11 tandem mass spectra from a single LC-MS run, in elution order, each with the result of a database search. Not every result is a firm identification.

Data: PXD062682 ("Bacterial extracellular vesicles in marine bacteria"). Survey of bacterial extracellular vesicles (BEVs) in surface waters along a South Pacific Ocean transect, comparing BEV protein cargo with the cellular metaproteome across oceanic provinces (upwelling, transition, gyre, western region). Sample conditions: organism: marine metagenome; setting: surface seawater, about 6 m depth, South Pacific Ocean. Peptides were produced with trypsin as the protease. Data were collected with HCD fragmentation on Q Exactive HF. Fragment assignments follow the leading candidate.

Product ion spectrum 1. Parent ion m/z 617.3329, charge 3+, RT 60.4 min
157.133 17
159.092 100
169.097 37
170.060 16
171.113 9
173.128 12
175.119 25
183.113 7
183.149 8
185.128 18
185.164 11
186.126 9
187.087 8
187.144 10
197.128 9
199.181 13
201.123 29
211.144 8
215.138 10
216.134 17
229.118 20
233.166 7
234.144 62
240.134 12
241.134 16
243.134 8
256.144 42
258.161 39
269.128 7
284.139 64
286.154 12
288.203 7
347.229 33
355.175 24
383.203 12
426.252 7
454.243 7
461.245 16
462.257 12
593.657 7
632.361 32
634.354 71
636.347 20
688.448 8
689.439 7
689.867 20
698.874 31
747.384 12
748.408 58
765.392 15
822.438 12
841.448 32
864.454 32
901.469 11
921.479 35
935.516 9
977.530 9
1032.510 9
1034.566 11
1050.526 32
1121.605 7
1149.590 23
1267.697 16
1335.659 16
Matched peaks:
234.144: y2+ +SK
347.229: y3+ +L
462.257: y4+ +D
632.361: y6+ +GL
747.384: y7+ +N[Deamidated]
901.469: y9+ +GP
1267.697: y12+ +PLR
634.354: y12++
698.874: y13++ +E
748.408: y14++ +V
841.448: y15++ +W
169.097: b2+ +AP
355.175: b3+ +W
454.243: b4+ +V
216.134: y2-H2O+
689.867: y13-H2O++
426.252: a4+
171.113: int GL
173.128: int LS-CO
183.113: int LS-H2O
183.149: int PL-CO
201.123: int LS
211.144: int PL
229.118: int VE
256.144: int PW-CO
258.161: int WV-CO
284.139: int PW
286.154: int WV
636.347: int PLRGPN[Deamidated]
159.092: imm. W
Proposed peptide: APWVEPLRGPN[Deamidated]GLDLSK [high, 99%]

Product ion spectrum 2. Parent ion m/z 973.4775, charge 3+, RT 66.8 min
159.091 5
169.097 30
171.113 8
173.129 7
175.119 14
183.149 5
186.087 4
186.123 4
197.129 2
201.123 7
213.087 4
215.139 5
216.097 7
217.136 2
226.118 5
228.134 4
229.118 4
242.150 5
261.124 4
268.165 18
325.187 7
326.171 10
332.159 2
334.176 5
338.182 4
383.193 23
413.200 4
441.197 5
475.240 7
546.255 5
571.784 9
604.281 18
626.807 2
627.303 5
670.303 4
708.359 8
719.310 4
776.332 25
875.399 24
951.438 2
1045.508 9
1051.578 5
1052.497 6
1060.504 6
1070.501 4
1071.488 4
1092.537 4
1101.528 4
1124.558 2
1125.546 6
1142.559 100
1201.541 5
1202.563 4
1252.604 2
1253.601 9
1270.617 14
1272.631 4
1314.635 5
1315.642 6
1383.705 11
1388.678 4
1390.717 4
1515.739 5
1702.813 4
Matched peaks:
175.119: y1+ +R
338.182: y2+ +Y
475.240: y3+ +H
604.281: y4+ +E
719.310: y5+ +D
776.332: y6+ +G
875.399: y7+ +V
1045.508: y9+ +AV
1142.559: y10+ +P
571.784: y10++
1270.617: y11+ +Q
1383.705: y12+ +L
1702.813: y15+ +STM
1101.528: y20++
171.113: b2+ +GI
334.176: b3+ +Y
1124.558: y10-H2O+
1252.604: y11-H2O+
1253.601: y11-NH3+
626.807: y11-H2O++
627.303: y11-NH3++
169.097: int PA
201.123: int LD-CO
213.087: int DP
226.118: int QP
229.118: int LD
242.150: int LQ
261.124: int YP
268.165: int PAV
326.171: int DPL
332.159: int YPA
383.193: int PAVD
413.200: int PLDS
441.197: int DPLD
Proposed peptide: GIYPAVDPLDSSSTMLQPAVVGDEHYR with an M+1 precursor [high, 99%]

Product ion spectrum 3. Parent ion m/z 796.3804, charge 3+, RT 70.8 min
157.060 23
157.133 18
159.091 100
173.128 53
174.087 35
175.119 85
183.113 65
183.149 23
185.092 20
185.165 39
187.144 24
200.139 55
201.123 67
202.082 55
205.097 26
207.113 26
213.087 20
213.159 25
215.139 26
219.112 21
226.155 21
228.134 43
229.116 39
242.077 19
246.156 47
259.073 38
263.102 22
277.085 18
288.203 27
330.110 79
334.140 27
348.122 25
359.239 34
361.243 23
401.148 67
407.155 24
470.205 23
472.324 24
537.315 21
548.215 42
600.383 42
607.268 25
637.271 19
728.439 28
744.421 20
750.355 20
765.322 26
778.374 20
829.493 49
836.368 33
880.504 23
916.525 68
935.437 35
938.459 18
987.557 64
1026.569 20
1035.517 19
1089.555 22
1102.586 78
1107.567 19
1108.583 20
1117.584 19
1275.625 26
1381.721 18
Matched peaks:
175.119: y1+ +R
916.525: y8+
987.557: y9+ +A
1102.586: y10+ +D
277.085: b2+ +EM[Oxidation]
348.122: b3+ +A
637.271: b6+ +AFA
765.322: b7+ +Q
213.087: b2-CH4SO+
259.073: b2-H2O+
330.110: b3-H2O+
401.148: b4-H2O+
548.215: b5-H2O+
407.155: int FGSD
Proposed peptide: EM[Oxidation]AAFAQFGSDLDAATQQLLSR with an M+1 precursor [fairly high, 85%]

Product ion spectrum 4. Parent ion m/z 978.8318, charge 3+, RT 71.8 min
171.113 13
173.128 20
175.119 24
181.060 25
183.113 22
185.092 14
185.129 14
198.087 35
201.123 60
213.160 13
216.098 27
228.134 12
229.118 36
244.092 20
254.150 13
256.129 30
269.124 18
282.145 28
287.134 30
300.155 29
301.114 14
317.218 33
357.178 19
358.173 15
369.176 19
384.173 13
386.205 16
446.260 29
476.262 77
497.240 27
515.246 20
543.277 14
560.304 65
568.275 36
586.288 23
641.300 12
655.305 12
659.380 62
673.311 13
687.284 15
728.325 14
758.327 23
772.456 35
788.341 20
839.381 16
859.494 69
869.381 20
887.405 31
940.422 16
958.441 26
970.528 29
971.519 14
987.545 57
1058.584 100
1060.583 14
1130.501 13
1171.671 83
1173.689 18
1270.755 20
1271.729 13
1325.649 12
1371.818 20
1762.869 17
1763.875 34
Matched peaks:
317.218: y3+ +GLK
446.260: y4+ +E
560.304: y5+ +N
772.456: y7+ +IV
229.118: b2+ +EV
300.155: b3+ +A
543.277: y5-NH3+
282.145: b3-H2O+
369.176: b4-H2O+
201.123: a2+
244.092: int DAG
301.114: int NEG
Proposed peptide: EVASKASDDAGDGTTTATVLAQAIVNEGLK with an M+2 precursor [low, 60%]

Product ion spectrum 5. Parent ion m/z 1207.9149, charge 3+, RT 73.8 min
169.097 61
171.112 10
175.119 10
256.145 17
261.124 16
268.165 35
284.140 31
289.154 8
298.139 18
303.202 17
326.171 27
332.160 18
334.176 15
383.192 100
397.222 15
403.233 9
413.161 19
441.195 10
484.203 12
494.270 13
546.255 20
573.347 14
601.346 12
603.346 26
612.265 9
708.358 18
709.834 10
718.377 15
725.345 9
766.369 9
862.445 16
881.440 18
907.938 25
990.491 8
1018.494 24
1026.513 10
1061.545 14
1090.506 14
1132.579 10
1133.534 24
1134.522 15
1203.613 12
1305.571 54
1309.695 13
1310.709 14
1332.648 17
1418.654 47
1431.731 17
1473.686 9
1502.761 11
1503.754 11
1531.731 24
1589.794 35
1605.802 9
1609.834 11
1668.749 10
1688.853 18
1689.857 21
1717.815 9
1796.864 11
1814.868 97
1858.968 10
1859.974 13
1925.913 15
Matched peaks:
303.202: y3+ +GVK
603.346: y6+ +TAQ
718.377: y7+ +D
881.440: y8+ +Y
1018.494: y9+ +H
1305.571: y12+ +GDD
1418.654: y13+ +L
709.834: y13++
1531.731: y14+ +I
766.369: y14++
1717.815: y15+ +W
1814.868: y16+ +P
907.938: y16++
171.112: b2+ +GI
334.176: b3+ +Y
1796.864: y16-H2O+
1925.913: y17-NH3+
268.165: int PAV
326.171: int DPL
332.160: int YPA
383.192: int PAVD
397.222: int PWI
441.195: int DPLD
Proposed peptide: GIYPAVDPLDSTSTM[Oxidation]LQPWILGDDHYDTAQGVK with an M+2 precursor [fairly high, 85%]

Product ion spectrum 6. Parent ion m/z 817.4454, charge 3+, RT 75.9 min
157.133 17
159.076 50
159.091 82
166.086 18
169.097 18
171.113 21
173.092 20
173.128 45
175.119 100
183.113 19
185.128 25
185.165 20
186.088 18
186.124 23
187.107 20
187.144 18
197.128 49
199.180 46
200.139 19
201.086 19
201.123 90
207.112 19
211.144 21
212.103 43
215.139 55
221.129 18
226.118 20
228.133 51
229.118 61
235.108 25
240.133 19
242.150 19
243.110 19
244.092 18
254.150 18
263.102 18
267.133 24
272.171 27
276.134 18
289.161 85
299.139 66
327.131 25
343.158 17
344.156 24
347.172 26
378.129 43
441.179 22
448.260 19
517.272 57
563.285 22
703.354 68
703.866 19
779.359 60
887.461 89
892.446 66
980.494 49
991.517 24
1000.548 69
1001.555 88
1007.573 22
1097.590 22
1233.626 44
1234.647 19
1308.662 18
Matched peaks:
448.260: y4+
563.285: y5+ +D
779.359: y7+ +SE
892.446: y8+ +I
991.517: y9+ +V
1233.626: y12+ +GGQ
200.139: b2+ +KA
347.172: b3+ +M[Oxidation]
703.354: b6+ +LQD
887.461: b8+ +LA
1000.548: b9+ +I
183.113: b2-NH3+
243.110: int GGQ
344.156: int TGGQ
1001.555: b9+ 13C
Proposed peptide: KAM[Oxidation]LQDLAILTGGQVISEDLGMK with an M+3 precursor [fairly high, 90%]

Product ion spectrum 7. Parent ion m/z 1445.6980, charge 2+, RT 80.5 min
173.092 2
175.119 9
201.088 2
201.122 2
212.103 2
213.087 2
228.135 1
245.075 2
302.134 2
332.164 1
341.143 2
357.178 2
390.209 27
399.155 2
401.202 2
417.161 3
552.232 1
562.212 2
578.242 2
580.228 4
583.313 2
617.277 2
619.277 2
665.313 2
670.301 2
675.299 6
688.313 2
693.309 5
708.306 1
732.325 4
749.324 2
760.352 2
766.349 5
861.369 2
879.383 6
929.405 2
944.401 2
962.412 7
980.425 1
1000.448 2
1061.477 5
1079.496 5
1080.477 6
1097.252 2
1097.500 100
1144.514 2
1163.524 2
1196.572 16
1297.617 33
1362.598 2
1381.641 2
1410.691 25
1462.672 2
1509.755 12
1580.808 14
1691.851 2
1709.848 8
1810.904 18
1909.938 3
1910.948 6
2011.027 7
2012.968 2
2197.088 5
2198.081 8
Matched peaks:
175.119: y1+ +R
390.209: y3+ +SQ
619.277: y5+ +ND
766.349: y6+ +F
929.405: y7+ +Y
1000.448: y8+ +A
1097.500: y9+ +P
1196.572: y10+ +V
1297.617: y11+ +T
1410.691: y12+ +I
1509.755: y13+ +V
1580.808: y14+ +A
1709.848: y15+ +E
1810.904: y16+ +T
1909.938: y17+ +V
2011.027: y18+ +T
2197.088: y20+ +GE
173.092: b2+ +TA
302.134: b3+ +E
417.161: b4+ +D
580.228: b5+ +Y
693.309: b6+ +L
879.383: b8+ +GE
980.425: b9+ +T
1079.496: b10+ +V
749.324: y6-NH3+
1080.477: y9-NH3+
1691.851: y15-H2O+
399.155: b4-H2O+
562.212: b5-H2O+
675.299: b6-H2O+
732.325: b7-H2O+
861.369: b8-H2O+
962.412: b9-H2O+
1061.477: b10-H2O+
1362.598: b13-H2O+
552.232: a5+
665.313: a6+
201.088: int AE
201.122: int TV
245.075: int ED
401.202: int LGET
1910.948: y17+ 13C
2198.081: y20+ 13C
Proposed peptide: TAEDYLGETVTEAVITVPAYFNDSQR with an M+1 precursor [high, 99%]

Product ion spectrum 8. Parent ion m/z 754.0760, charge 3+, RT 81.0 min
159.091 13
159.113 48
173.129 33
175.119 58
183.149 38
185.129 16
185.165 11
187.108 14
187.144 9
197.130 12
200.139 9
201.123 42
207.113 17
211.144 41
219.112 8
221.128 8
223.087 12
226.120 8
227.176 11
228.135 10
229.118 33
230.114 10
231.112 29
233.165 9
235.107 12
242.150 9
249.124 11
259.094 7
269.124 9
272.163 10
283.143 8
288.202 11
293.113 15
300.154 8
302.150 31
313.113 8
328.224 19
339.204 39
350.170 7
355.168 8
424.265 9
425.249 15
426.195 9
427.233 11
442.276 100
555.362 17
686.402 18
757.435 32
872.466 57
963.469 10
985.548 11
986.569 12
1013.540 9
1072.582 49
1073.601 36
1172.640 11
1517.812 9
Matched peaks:
175.119: y1+ +R
442.276: y4+ +PIG
555.362: y5+ +I
686.402: y6+ +M
757.435: y7+ +A
872.466: y8+ +D
985.548: y9+ +I
1072.582: y10+ +S
187.108: b2+ +SV
350.170: b3+ +Y
424.265: y4-H2O+
425.249: y4-NH3+
159.113: a2+
300.154: int IDA
339.204: int PLQ
Proposed peptide: SVYEPLQTGLVSIDAMIPIGR with an M+1 precursor [high, 98%]

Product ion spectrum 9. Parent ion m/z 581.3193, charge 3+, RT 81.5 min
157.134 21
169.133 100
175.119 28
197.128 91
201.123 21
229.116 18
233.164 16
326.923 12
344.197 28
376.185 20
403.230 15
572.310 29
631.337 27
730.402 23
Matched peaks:
175.119: y1+ +R
403.230: y3+ +EV
631.337: y5+ +ID
730.402: y6+ +V
197.128: b2+ +[Delta:H(2)C(2)]-AV
344.197: b3+ +F
572.310: b5+ +LD
169.133: a2+
201.123: int TV
376.185: int FLD
Proposed peptide: [Delta:H(2)C(2)]-AVFLDLEPTVIDEVR [fairly high, 90%]

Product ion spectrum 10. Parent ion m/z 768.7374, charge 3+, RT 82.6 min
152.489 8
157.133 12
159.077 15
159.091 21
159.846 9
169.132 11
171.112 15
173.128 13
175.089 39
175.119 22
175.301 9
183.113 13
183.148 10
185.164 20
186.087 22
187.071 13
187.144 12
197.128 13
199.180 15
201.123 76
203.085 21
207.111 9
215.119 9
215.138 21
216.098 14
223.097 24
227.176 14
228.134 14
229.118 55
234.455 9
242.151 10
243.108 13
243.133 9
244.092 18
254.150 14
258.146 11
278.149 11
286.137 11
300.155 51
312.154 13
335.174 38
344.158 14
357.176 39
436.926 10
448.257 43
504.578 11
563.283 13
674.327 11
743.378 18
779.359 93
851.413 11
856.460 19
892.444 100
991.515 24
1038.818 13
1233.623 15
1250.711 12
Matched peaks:
278.149: y2+ +MK
335.174: y3+ +G
448.257: y4+ +L
563.283: y5+ +D
779.359: y7+ +SE
892.444: y8+ +I
991.515: y9+ +V
1233.623: y12+ +GGQ
203.085: b2+ +AM
743.378: b7+
856.460: b8+ +I
674.327: y6-H2O+
175.089: a2+
216.098: int TGG
243.108: int GGQ
286.137: int DLG
300.155: int DLA
344.158: int TGGQ
357.176: int LQD
Proposed peptide: AMLQDLAILTGGQVISEDLGMK with an M+1 precursor [high, 99%]

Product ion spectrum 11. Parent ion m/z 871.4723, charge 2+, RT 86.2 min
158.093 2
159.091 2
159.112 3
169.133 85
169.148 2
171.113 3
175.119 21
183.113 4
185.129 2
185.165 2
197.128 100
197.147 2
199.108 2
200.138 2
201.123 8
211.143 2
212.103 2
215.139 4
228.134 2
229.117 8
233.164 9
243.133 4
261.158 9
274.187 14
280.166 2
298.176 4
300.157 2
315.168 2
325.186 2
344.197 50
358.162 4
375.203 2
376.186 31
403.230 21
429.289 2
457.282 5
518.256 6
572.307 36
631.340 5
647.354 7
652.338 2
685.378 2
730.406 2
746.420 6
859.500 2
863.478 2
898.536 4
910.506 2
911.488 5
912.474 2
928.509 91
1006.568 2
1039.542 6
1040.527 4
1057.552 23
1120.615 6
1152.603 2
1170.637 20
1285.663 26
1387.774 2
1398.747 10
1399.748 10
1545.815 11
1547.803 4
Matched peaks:
175.119: y1+ +R
274.187: y2+ +V
403.230: y3+ +E
518.256: y4+ +D
631.340: y5+ +I
730.406: y6+ +V
928.509: y8+ +PT
1057.552: y9+ +E
1170.637: y10+ +L
1285.663: y11+ +D
1398.747: y12+ +L
1545.815: y13+ +F
197.128: b2+ +[Delta:H(2)C(2)]-AV
344.197: b3+ +F
457.282: b4+ +L
572.307: b5+ +D
911.488: b8+ +LEP
158.093: y1-NH3+
910.506: y8-H2O+
1039.542: y9-H2O+
1040.527: y9-NH3+
169.133: a2+
429.289: a4+
171.113: int PT-CO
183.113: int TV-H2O
199.108: int PT
201.123: int TV
215.139: int LE-CO
229.117: int LD
233.164: int FL-CO
243.133: int LE
261.158: int FL
280.166: int PTV-H2O
298.176: int PTV
358.162: int DLE
376.186: int FLD
1399.748: y12+ 13C
Proposed peptide: [Delta:H(2)C(2)]-AVFLDLEPTVIDEVR [fairly high, 90%]